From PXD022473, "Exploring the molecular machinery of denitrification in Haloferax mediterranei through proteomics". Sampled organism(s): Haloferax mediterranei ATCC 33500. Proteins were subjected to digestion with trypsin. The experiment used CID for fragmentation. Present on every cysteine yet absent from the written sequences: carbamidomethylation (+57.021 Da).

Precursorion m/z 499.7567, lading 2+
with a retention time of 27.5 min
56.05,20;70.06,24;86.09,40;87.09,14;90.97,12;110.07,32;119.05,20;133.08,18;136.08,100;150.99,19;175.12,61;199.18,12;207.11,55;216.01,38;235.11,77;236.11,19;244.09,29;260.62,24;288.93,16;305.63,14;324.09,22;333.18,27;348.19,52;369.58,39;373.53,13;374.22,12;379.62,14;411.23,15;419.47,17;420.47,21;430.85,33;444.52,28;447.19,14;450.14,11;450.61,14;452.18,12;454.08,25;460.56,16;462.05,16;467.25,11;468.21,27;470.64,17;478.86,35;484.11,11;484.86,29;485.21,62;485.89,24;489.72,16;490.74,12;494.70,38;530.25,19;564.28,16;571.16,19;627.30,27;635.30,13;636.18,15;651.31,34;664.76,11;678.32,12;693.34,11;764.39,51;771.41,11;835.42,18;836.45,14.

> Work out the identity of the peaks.
imm(L/I): 86.09
imm(Y): 136.08
a2: 207.11
b2: 235.11
b2 13C: 236.11
b3: 348.19
prec-18^2+: 490.74
y5: 564.28
y6: 651.31
y7: 764.39
y8: 835.42

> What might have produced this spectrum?
YALSM[Oxidation]GVNK (fairly high)

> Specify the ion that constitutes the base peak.
The m/z 136.08 peak is imm(Y), meaning the immonium ion of tyrosine.

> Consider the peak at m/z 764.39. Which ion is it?
Identity of m/z 764.39: y7 - the last 7 residues (LSMGVNK), charge 1+.

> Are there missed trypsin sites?
There are none.